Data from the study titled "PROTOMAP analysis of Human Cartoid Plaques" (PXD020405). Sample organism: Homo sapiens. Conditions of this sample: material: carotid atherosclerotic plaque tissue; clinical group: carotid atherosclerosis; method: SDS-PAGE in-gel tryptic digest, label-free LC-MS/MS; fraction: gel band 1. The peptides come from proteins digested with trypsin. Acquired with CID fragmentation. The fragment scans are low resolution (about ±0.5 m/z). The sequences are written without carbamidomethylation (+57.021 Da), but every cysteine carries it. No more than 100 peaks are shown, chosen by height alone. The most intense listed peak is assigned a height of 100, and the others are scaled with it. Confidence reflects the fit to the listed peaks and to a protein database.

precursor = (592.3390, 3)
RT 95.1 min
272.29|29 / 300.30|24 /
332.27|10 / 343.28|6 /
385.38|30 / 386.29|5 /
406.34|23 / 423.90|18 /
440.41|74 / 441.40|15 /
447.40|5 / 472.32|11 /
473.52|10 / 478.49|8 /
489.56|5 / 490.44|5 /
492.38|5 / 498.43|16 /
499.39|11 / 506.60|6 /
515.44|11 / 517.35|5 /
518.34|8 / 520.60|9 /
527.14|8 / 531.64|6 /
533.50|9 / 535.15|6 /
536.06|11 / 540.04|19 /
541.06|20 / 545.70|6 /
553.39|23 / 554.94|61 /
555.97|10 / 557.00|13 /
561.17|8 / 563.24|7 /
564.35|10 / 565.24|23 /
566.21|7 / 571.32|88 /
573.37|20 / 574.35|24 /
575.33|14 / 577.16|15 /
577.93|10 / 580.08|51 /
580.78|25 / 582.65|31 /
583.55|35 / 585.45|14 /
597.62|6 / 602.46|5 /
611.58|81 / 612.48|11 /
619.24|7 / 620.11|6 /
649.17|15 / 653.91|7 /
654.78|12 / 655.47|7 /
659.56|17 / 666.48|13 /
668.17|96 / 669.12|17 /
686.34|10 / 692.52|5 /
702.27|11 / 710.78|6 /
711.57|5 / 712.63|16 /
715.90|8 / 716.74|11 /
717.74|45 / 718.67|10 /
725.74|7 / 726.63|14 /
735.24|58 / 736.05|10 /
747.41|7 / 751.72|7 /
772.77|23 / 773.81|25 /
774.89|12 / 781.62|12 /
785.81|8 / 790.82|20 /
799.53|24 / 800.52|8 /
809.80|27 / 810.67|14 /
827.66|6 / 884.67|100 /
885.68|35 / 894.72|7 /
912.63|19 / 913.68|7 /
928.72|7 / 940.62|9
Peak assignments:
343.28	y3+
423.90	b8++
440.41	y4+
441.40	y4+ iso1
553.39	y5+
554.94	b10++
571.32	y10++
611.58	b11++
649.17	y11++
666.48	y6+
668.17	b12++
717.74	y12++
809.80	y14++
Leading candidate: GVALHRPDVYLLPPAR as its M+1 isotope (prob. 75%) / anything else (prob. 25%)